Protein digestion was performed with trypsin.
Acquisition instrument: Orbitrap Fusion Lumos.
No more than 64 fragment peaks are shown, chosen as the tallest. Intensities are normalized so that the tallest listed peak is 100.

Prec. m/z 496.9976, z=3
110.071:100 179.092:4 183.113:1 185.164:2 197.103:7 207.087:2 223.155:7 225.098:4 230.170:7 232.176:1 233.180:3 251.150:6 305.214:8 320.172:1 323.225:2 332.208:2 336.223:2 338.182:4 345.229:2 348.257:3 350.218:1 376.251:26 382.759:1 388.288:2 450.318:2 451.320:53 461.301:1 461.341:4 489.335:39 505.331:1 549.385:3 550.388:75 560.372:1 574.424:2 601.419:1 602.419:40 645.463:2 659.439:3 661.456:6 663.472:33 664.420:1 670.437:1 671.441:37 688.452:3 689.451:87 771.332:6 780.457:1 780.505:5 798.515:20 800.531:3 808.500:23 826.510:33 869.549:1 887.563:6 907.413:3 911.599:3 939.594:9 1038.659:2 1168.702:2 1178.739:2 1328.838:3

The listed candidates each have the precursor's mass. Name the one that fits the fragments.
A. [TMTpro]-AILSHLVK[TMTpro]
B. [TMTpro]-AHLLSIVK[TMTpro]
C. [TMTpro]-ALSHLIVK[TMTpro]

Choice A, [TMTpro]-AILSHLVK[TMTpro]. Match counts for b and y ions: 12 for A, 7 for B and 8 for C.

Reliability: high
Assignments:
mz,ion
110.071,imm(H)
197.103,internal SH-CO
207.087,internal SH-H2O
223.155,internal HL-CO
225.098,internal SH
251.150,internal HL
305.214,tag ion
320.172,internal LSH-H2O
338.182,internal LSH
348.257,a(1)
350.218,internal HLV
376.251,b(1)
451.320,y(1)
461.341,a(2)
489.335,b(2)
550.388,y(2)
574.424,a(3)
602.419,b(3)
645.463,y(3)-H2O
661.456,a(4)
663.472,y(3)
671.441,b(4)-H2O
689.451,b(4)
798.515,a(5)
800.531,y(4)
808.500,b(5)-H2O
826.510,b(5)
869.549,y(5)-H2O
887.563,y(5)
911.599,a(6)
939.594,b(6)
1038.659,b(7)